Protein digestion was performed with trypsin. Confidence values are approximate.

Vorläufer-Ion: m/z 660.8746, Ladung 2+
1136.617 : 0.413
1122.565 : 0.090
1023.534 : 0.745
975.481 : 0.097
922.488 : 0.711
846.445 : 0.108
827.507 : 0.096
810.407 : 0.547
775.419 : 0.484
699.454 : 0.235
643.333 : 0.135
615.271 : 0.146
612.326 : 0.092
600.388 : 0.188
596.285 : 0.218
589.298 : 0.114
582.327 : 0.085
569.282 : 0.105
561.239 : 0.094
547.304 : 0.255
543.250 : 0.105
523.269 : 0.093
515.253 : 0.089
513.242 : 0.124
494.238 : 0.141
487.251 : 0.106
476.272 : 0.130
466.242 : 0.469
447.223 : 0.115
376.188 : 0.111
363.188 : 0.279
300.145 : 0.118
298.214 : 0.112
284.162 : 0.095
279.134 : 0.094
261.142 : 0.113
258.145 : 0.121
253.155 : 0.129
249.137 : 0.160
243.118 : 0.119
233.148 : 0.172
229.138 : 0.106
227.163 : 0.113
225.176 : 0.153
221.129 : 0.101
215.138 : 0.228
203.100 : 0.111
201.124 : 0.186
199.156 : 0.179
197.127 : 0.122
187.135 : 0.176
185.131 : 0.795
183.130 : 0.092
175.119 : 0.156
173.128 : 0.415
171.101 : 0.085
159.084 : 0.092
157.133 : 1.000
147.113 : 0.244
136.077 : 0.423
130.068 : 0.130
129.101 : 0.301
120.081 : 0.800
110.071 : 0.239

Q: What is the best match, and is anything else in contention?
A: AILTFIDAISEK
Estimated probability: 99%

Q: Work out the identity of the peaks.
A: y1 (147.113), y3 (363.188), y4 (476.272), y5 (547.304), y7 (775.419), y8 (922.488), y9 (1023.534), y10 (1136.617), b2 (185.131), b3 (298.214), y1-H2O (129.101), y2-H2O (258.145), a2 (157.133), internal-IS-CO (173.128), internal-LT-H2O (197.127), internal-IS (201.124), internal-LT (215.138), internal-FID (376.188), internal-FIDA (447.223), Imm-F (120.081)

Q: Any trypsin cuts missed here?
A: No missed sites.

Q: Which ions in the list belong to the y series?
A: y1, y3, y4, y5, y7, y8, y9 and y10.

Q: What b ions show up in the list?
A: b2 and b3.

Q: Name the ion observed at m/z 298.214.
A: That's b3 at m/z 298.214, in other words the first 3 residues (AIL), charge 1+.